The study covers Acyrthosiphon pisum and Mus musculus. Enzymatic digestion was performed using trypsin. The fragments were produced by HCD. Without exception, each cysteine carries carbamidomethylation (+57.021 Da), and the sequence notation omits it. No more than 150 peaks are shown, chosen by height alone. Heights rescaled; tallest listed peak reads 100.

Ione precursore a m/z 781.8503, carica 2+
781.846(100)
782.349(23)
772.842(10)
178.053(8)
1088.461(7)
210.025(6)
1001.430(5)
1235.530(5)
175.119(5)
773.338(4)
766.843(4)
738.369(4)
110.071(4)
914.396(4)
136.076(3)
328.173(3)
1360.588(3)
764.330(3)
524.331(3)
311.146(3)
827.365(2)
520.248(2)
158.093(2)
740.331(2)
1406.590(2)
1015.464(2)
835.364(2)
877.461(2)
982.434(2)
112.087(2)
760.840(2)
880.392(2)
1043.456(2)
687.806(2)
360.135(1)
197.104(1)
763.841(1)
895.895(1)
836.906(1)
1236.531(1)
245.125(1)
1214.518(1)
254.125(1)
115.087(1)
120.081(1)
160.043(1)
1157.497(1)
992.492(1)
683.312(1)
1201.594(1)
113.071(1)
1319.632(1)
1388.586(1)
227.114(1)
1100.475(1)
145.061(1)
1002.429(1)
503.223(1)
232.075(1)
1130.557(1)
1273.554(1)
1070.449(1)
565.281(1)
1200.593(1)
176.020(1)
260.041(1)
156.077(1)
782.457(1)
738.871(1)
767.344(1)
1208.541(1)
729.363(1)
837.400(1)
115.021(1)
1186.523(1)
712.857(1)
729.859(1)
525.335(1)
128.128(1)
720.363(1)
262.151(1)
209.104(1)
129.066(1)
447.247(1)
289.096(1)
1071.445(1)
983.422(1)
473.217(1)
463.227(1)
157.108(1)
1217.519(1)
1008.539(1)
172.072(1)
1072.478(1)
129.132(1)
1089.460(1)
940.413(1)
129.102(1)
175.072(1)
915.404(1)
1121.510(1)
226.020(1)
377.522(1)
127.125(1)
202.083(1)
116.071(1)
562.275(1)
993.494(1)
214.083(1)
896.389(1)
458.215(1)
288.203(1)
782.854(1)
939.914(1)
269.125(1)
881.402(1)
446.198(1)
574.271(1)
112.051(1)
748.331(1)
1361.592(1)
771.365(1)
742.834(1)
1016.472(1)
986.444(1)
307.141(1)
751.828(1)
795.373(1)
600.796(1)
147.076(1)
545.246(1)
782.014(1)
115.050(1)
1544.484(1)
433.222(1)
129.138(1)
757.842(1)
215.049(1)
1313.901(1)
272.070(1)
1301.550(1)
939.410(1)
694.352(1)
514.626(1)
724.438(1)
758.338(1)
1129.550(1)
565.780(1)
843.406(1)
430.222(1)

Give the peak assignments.
175.12 (y1) | 262.15 (y2) | 463.23 (y5) | 520.25 (y6) | 683.31 (y7) | 740.33 (y8) | 827.37 (y9) | 914.40 (y10) | 1001.43 (y11) | 1088.46 (y12) | 1235.53 (y13) | 115.05 (b2) | 172.07 (b3) | 328.17 (b4) | 562.28 (b6) | 880.39 (b10) | 1043.46 (b11) | 1100.48 (b12) | 1157.50 (b13) | 1214.52 (b14) | 1301.55 (b15) | 1388.59 (b16) | 157.11 (y1-H2O) | 158.09 (y1-NH3) | 245.13 (y2-NH3) | 446.20 (y5-NH3) | 503.22 (y6-NH3) | 983.42 (y11-H2O) | 1070.45 (y12-H2O) | 1217.52 (y13-H2O) | 687.81 (y14-NH3^2+) | 311.15 (b4-NH3) | 458.22 (b5-NH3) | 545.25 (b6-NH3) | 1015.46 (a11) | 1072.48 (a12) | 1186.52 (a14) | 1273.55 (a15) | 1360.59 (a16) | 772.84 (precursor-H2O^2+) | 145.06 (internal SG) | 147.08 (internal SS-CO) | 175.07 (internal SS) | 202.08 (internal GGS) | 112.09 (immonium R-NH3) | 120.08 (immonium F) | 136.08 (immonium Y) | 773.34 (precursor-H2O^2+ isotope) | 881.40 (b10 isotope) | 915.40 (y10 isotope) | 1002.43 (y11 isotope) | 1016.47 (a11 isotope) | 1071.45 (y12-H2O isotope) | 1089.46 (y12 isotope) | 1236.53 (y13 isotope) | 1361.59 (a16 isotope)

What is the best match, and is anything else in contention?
{"GGGRFSSSSGYGGGSSR": "99%"}

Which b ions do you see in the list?
b2, b3, b4, b6, b10, b11, b12, b13, b14, b15 and b16.

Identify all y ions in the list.
y1, y2, y5, y6, y7, y8, y9, y10, y11, y12 and y13.

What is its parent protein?
Keratin, type I cytoskeletal 9 (KRT9, P35527, Homo sapiens), residues 43 to 59.